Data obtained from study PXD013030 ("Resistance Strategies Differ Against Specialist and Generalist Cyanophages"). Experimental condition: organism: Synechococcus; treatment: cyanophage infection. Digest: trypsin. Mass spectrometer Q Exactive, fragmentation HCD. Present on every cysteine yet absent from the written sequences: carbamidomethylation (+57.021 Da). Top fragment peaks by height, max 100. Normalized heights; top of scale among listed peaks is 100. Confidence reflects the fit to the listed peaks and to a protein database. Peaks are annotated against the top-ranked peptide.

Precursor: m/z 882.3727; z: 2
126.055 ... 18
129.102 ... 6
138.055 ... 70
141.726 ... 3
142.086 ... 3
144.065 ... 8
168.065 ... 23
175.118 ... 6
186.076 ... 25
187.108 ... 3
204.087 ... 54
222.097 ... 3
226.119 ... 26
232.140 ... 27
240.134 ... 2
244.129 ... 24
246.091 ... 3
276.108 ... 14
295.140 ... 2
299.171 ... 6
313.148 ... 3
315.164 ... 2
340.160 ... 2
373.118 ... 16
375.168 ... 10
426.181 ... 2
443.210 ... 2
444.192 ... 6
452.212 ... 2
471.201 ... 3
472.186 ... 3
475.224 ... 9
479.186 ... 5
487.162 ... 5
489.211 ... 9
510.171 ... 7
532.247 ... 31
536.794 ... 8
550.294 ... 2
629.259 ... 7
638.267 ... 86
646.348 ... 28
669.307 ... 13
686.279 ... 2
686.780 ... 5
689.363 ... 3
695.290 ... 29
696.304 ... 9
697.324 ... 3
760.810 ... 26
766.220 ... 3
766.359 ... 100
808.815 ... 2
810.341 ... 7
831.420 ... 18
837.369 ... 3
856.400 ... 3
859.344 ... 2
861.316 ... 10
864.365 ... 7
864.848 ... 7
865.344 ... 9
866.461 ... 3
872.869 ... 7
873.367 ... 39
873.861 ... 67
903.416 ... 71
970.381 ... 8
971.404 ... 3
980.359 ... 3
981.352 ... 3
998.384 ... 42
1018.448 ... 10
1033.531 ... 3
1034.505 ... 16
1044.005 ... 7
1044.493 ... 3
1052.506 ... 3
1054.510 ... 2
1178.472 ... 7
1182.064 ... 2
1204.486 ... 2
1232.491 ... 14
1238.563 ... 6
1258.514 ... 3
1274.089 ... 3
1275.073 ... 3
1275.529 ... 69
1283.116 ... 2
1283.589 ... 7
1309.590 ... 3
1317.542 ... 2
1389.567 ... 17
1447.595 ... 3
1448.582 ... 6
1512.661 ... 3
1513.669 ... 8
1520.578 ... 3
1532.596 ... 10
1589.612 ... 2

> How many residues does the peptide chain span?
It contains 17 residues.

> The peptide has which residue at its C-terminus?
R, that is, arginine.

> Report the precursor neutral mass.
With 1.00728 as the proton mass, (m/z − 1.00728) × 2 = 1762.731 Da.

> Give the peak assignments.
175.118 y1, 187.108 internal SV, 226.119 b3-H2O, 232.140 y2, 244.129 b3, 246.091 internal MN, 373.118 internal PCD, 375.168 b4, 443.210 y9-H2O++, 452.212 y9++, 471.201 b5-H2O, 472.186 b5-NH3, 475.224 y5, 487.162 internal NPCD, 489.211 b5, 532.247 y6, 629.259 y12-H2O++, 638.267 y12++, 669.307 y7, 686.279 y13-H2O++, 686.780 y13-NH3++, 695.290 y13++, 760.810 y14++, 766.359 y8, 810.341 y15++, 861.316 b8, 873.367 precursor-H2O++, 873.861 precursor-NH3++, 903.416 y9, 970.381 a9, 980.359 b9-H2O, 981.352 b9-NH3, 998.384 b9, 1018.448 y10, 1178.472 y11, 1232.491 b11, 1258.514 y12-NH3, 1275.529 y12, 1389.567 y13, 1532.596 b15, 1589.612 b16

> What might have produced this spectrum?
GSVMNPCDHPHGGGEGR, secure

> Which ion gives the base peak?
The peak at m/z 766.359 is the ion y8, which here means the last 8 residues (PHGGGEGR), charge 1+.

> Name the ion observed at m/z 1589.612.
m/z 1589.612 is identified as b16, representing the first 16 residues (GSVMNPCDHPHGGGEG), charge 1+.

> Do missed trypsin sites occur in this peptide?
No missed cleavages.